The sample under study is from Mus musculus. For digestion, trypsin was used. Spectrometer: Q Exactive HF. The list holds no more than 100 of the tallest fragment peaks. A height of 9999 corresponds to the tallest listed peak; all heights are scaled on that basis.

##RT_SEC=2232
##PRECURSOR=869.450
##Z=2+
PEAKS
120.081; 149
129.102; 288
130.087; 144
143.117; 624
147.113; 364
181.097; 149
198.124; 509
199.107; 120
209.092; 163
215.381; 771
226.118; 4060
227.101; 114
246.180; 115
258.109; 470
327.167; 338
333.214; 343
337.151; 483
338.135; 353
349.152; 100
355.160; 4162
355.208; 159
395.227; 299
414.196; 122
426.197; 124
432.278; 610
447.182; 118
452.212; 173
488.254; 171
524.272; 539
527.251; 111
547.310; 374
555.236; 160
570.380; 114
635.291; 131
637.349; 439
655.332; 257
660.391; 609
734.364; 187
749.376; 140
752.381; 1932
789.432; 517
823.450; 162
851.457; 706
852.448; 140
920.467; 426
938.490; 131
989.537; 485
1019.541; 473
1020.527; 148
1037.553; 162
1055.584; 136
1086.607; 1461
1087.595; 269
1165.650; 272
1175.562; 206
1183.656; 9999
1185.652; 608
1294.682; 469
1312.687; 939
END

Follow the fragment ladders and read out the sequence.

The 2+ precursor ion, m/z 869.450, has neutral mass 1736.885 Da.

y ions: C-terminus first, starting mass water plus a proton (19.018):
y1 147.113: +128.095 = K
y2 246.180: +99.067 = V
y3 333.214: +87.034 = S
y4 432.278: +99.064 = V
y5 547.310: +115.032 = D
y6 660.391: +113.081 = L/I
y7 789.432: +129.041 = E
y9 989.537: +200.105 = maybe L/I + S, or T + V; order not shown
y10 1086.607: +97.070 = P
y11 1183.656: +97.049 = P
y12 1312.687: +129.031 = E
From the last y ion to the whole peptide (MH+): 425.21 = residues not identified by this step

The b series goes from the N-terminus, and its starting value is a proton (1.007):
b ion 426.197: +425.190 = residues not identified by this step
b ion 555.236: +129.039 = E

Sequence with mass gaps: [gap 425.190]EPP[gap 200.105]ELDVSVK. L is written for L/I.

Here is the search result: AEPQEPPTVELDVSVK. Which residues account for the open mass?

The gap of 425.190 is AEPQ, calculated 425.191.
The gap of 200.105 is TV, calculated 200.116.
The whole peptide comes to 1736.883 Da, against 1736.885 measured.

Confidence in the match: secure, 99%
Ion assignments: [(129.102, "y1-H2O"), (130.087, "y1-NH3"), (147.113, "y1"), (181.097, "int. PT-H2O"), (198.124, "int. PQ-CO"), (199.107, "int. PT"), (209.092, "int. EP-H2O"), (226.118, "int. PQ"), (227.101, "int. EP"), (246.180, "y2"), (258.109, "int. QE"), (333.214, "y3"), (337.151, "int. EPQ-H2O"), (355.160, "int. EPQ"), (395.227, "int. PPTV"), (426.197, "b4"), (432.278, "y4"), (452.212, "int. PQEP"), (524.272, "int. PPTVE"), (547.310, "y5"), (555.236, "b5"), (655.332, "int. PTVELD"), (660.391, "y6"), (789.432, "y7"), (989.537, "y9"), (1086.607, "y10"), (1165.650, "y11-H2O"), (1183.656, "y11"), (1294.682, "y12-H2O"), (1312.687, "y12")]